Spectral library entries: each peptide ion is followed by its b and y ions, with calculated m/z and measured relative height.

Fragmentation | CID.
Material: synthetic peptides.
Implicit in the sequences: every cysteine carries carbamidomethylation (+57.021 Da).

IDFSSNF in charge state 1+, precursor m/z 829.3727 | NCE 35
280.129 <4> y2+
367.161 <8> y3+
376.187 <11> b3+
454.193 <18> y4+
463.219 <18> b4+
550.251 <28> b5+
601.262 <56> y5+
664.294 <100> b6+
716.289 <4> y6+

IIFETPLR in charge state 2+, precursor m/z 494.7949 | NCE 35
227.175 <29> b2+
374.244 <5> b3+
381.711 <11> y6++
385.256 <6> y3+
438.253 <5> y7++
486.303 <23> y4+
503.286 <2> b4+
604.334 <3> b5+
615.346 <10> y5+
701.387 <2> b6+
762.414 <100> y6+
875.499 <2> y7+

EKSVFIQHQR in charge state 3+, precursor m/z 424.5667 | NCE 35
303.178 <14> y2+
341.193 <14> y5++
414.727 <50> y6++
440.236 <36> y3+
464.262 <14> y7++
507.778 <100> y8++
568.295 <21> y4+

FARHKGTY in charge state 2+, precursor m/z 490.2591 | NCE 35
182.081 <21> y1+
219.113 <4> b2+
283.129 <20> y2+
320.688 <45> b5++
340.150 <22> y3+
349.198 <12> b6++
375.214 <17> b3+
381.206 <7> y6++
399.722 <100> b7++
416.725 <9> y7++
468.245 <48> y4+
512.273 <29> b4+
605.304 <8> y5+
640.368 <62> b5+
697.389 <16> b6+
761.405 <9> y6+
798.437 <3> b7+
832.442 <4> y7+

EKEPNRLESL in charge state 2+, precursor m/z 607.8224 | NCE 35
219.134 <9> y2+
258.145 <6> b2+
348.177 <4> y3+
387.187 <38> b3+
414.732 <2> y7++
461.261 <2> y4+
498.759 <11> b8++
542.275 <26> b9++
543.301 <23> y9++
617.362 <4> y5+
828.457 <100> y7+
867.468 <4> b7+
957.500 <36> y8+
996.511 <9> b8+

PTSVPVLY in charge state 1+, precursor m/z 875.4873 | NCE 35
295.165 <12> y2+
385.208 <8> b4+
482.261 <2> b5+
491.286 <100> y4+
581.329 <9> b6+
590.355 <5> y5+
677.387 <2> y6+
694.413 <35> b7+

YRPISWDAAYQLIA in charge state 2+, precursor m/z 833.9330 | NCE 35
316.223 <1> y3+
320.172 <6> b2+
444.282 <2> y4+
530.309 <6> b4+
530.764 <2> b9++
607.345 <6> y5+
612.296 <2> b10++
617.341 <5> b5+
676.325 <15> b11++
678.382 <3> y6+
732.867 <100> b12++
749.419 <4> y7+
752.401 <13> y13++
789.409 <72> b13++
803.420 <8> b6+
918.447 <5> b7+
989.484 <4> b8+
1050.526 <8> y9+
1060.521 <14> b9+
1137.557 <1> y10+
1223.584 <8> b10+
1347.694 <5> y12+
1351.643 <7> b11+
1464.727 <5> b12+